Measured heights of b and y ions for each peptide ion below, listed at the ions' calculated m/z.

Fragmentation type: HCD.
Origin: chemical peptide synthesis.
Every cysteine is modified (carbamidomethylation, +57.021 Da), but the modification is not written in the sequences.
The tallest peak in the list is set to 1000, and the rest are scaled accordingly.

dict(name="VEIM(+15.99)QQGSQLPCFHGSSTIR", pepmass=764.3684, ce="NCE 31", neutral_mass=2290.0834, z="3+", mz=[175.12,229.12,342.20,379.20,452.74,476.28,489.24,532.75,563.31,581.28,617.30,620.34,637.82,745.35,745.36,757.40,773.88,837.90,889.41,901.93,904.46,975.45,1064.49,1161.55,1274.63], I=[189,710,256,84,53,84,140,87,56,1000,54,413,159,148,148,263,382,80,28,92,158,65,68,637,65], ion=["y1","b2","b3","y7++","y8++","y4","b4","y9++","y5","y10++","b5","y6","y11++","b6","y13++","y7","y14++","y15++","b8","y16++","y8","y17++","y9","y10","y11"])

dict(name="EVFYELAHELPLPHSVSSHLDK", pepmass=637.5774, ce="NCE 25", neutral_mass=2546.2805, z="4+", mz=[147.11,229.12,262.14,300.16,439.57,553.78,565.97,588.30,589.64,599.31,627.34,658.85,670.35,686.35,715.39,721.37,724.71,725.03,773.73,779.91,785.42,806.75,848.44,872.45,883.96,1106.56], I=[44,161,18,13,19,134,69,16,133,14,326,212,791,24,37,27,1000,989,855,48,33,21,40,49,21,15], ion=["y1","b2","y2","y5++","y12+++","y10++","y15+++","b15+++","y16+++","y5","y17+++","y12++","y18+++","y6","y13++","b12++","y19+++","b19+++","y20+++","y14++","y7","y21+++","y15++","y8","y16++","y10"])

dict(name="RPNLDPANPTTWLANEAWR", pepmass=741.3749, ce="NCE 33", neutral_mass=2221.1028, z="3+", mz=[175.12,254.16,298.66,347.19,361.20,368.20,382.71,432.24,439.73,481.29,488.25,523.26,538.78,561.28,589.30,596.32,672.84,675.32,682.34,693.37,738.88,746.36,764.40,859.44,878.45,931.46,1045.52,1076.55,1146.57,1177.60,1247.62,1344.67,1363.68], I=[146,34,33,95,121,12,28,163,104,26,37,19,33,87,12,606,66,357,26,38,19,1000,377,561,957,13,362,57,310,96,67,95,29], ion=["y1","b2","b5++","b6++","y2","b3","b7++","y3","b8++","b4","b9++","y8++","b10++","y4","b11++","b5","y11++","y5","b12++","b6","b13++","y6","b7","y7","b8","b17++","y8","b10","y9","b11","y10","y11","b12"])

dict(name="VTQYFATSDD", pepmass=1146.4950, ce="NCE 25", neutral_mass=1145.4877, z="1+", mz=[201.12,249.07,329.18,336.10,437.15,492.25,508.19,639.31,655.26,710.35,811.40,818.32,898.43,946.38,1013.46,1047.43], I=[76,68,626,124,324,844,270,886,815,1000,465,460,147,172,136,38], ion=["b2","y2","b3","y3","y4","b4","y5","b5","y6","b6","b7","y7","b8","y8","b9","y9"])

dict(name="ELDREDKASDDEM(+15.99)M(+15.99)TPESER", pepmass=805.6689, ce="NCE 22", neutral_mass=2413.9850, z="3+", mz=[175.12,391.19,506.71,522.75,580.26,617.29,628.74,637.78,643.30,702.30,718.34,758.33,765.29,775.82,829.34,849.34,865.37,886.85,899.86,957.46,1012.41,1012.91,1120.94,1141.45,1256.48], I=[418,340,115,128,752,960,165,1000,111,264,215,349,260,289,396,358,209,91,612,107,180,244,223,157,287], ion=["y1","y3","y8++","b9++","b10++","y5","y10++","b11++","b5","b12++","y6","b6","y13++","b13++","y14++","b14++","y7","y15++","b15++","b8","y8","b17++","b19++","y9","y10"])

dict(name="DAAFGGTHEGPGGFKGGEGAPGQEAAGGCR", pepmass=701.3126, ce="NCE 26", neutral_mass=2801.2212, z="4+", mz=[175.12,187.07,258.11,260.62,296.14,360.66,392.17,405.18,424.69,449.19,462.20,501.72,520.23,591.27,694.98,720.31,737.99,757.33,772.35,800.02,848.37,849.05,872.73,886.37,900.90,905.39,943.39,977.94,1041.97,1106.49,1301.55], I=[63,221,370,40,42,32,87,57,41,629,24,521,683,578,85,332,254,29,167,88,72,96,95,40,1000,96,56,180,103,98,59], ion=["y1","b2","b3","y5++","y6++","y7++","y3","b4","y8++","y4","b5","y10++","y5","y6","b23+++","y7","b24+++","b8","b17++","y26+++","y8","y27+++","y28+++","b9","b20++","y9","b10","b22++","b23++","b24++","b14"])

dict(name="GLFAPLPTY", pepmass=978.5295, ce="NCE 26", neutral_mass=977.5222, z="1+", mz=[171.11,182.08,283.13,318.18,380.18,389.22,486.27,493.27,590.32,599.36,661.36,696.41,797.46,808.42], I=[13,1,19,190,1000,225,200,31,773,562,158,27,53,31], ion=["b2","y1","y2","b3","y3","b4","b5","y4","y5","b6","y6","b7","b8","y7"])

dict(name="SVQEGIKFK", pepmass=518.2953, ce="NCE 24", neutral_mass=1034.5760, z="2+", mz=[147.11,187.11,294.18,315.17,422.28,425.25,444.21,474.78,501.23,535.36,592.38,614.31,721.42,742.41,849.48,889.48], I=[117,500,161,223,166,1000,90,160,58,58,394,87,552,22,921,134], ion=["y1","b2","y2","b3","y3","y7++","b4","y8++","b5","y4","y5","b6","y6","b7","y7","b8"])

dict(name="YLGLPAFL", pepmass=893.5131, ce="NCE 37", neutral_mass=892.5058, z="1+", mz=[132.10,277.15,279.17,334.18,350.21,447.26], I=[41,904,840,1000,79,249], ion=["y1","b2","y2","b3","y3","y4"])

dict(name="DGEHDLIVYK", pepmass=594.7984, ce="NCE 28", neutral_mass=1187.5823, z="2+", mz=[147.11,173.06,302.10,310.18,390.68,409.24,439.16,444.25,508.77,522.33,537.28,554.18,635.41,667.27,750.44,780.35,879.42,887.50,1016.54,1042.48], I=[566,65,53,1000,9,300,199,958,102,79,930,312,143,610,354,911,875,243,16,183], ion=["y1","b2","b3","y2","b7++","y3","b4","y7++","y8++","y4","y9++","b5","y5","b6","y6","b7","b8","y7","y8","b9"])

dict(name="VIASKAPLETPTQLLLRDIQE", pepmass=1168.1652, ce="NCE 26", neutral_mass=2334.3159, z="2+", mz=[213.16,284.20,371.23,389.20,499.32,570.36,660.33,667.41,773.42,780.50,883.49,886.50,909.54,916.55,919.01,974.07,983.05,999.58,1010.59,1026.57,1030.61,1062.09,1094.64,1118.63,1325.74,1426.79,1449.83,1555.83,1668.92,1676.00,1765.97,1837.01], I=[82,119,136,27,323,1000,35,29,50,46,54,57,135,31,51,187,78,25,135,142,126,174,130,31,269,180,23,85,32,20,768,251], ion=["b2","b3","b4","y3","b5","b6","y5","b7","y6","b8","y15++","y7","b9","b17++","y16++","b18++","y17++","y8","b10","y18++","b19++","y19++","b20++","y20++","y11","y12","b14","y13","y14","b16","y15","y16"])

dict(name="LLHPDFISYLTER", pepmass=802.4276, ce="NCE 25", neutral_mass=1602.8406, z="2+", mz=[175.12,227.18,304.16,364.23,405.21,461.29,518.29,576.31,620.81,681.36,689.34,723.38,745.89,768.39,836.47,881.47,923.50,1028.54,1086.56,1143.57,1199.65,1240.62,1300.69,1377.68,1429.74], I=[29,12,3,1000,10,6,10,31,75,12,862,18,36,52,20,29,5,50,7,48,7,907,3,25,10], ion=["y1","b2","y2","b3","y3","b4","y4","b5","y10++","y5","y11++","b6","y12++","y6","b7","y7","b8","y8","b9","y9","b10","y10","b11","y11","b12"])

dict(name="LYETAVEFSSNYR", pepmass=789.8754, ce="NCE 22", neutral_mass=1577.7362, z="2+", mz=[175.12,277.15,338.18,406.20,452.23,507.24,536.76,539.26,578.28,587.28,626.29,651.80,677.35,733.33,773.36,806.39,902.40,953.46,1001.47,1040.49,1072.51,1127.53,1173.55,1241.57,1302.60,1404.63], I=[35,328,73,214,86,125,5,222,337,17,405,138,326,68,536,189,1000,110,778,58,284,5,331,16,229,14], ion=["y1","b2","y2","b3","y3","b4","y9++","y4","b5","y10++","y5","y11++","b6","y12++","y6","b7","y7","b8","y8","b9","y9","b10","y10","b11","y11","b12"])

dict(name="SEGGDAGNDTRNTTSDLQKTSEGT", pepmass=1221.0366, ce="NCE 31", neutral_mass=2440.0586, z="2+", mz=[217.08,446.15,622.30,750.36,803.28,863.45,998.46,1024.96,1065.51,1068.48,1113.00,1133.00,1578.63,1691.71], I=[213,159,1000,201,540,486,381,806,182,416,303,307,503,179], ion=["b2","b5","y6","y7","b9","y8","y19++","b20++","y10","b21++","y22++","b22++","b16","b17"])